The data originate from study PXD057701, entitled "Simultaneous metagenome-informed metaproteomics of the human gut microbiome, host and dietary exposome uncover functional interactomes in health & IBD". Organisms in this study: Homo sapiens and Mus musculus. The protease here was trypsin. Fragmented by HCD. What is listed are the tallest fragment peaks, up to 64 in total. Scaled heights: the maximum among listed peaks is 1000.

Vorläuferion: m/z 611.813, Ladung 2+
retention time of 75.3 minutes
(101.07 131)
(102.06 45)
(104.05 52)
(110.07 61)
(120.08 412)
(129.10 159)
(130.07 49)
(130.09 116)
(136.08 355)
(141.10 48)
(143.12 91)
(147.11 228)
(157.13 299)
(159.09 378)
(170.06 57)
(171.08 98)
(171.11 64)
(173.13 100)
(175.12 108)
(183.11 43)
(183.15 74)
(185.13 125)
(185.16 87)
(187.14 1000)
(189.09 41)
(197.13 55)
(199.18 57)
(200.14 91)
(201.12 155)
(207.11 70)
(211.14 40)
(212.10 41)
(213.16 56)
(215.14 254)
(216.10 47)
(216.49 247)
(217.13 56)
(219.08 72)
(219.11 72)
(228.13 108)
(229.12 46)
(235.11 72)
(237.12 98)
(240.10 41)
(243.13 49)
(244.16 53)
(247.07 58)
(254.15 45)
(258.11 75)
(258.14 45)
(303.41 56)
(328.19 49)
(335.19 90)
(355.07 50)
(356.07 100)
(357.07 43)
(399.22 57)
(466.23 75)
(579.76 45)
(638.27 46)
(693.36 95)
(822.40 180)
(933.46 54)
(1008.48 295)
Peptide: TLWENLMSTK (0.99)
Calculated mass: 1221.6064 Da
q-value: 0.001
Organism: Mus musculus
Order taken from the database: T1-L2, N5-L6, S8-T9
Peak identities: 147.11 = y1+, 335.19 = y3+, 466.23 = y4+, 693.36 = y6+, 822.40 = y7+, 1008.48 = y8+, 215.14 = b2+, 129.10 = y1-H2O+, 130.09 = y1-NH3+, 197.13 = b2-H2O+, 187.14 = a2+, 102.06 = imm(E), 104.05 = imm(M), 159.09 = imm(W)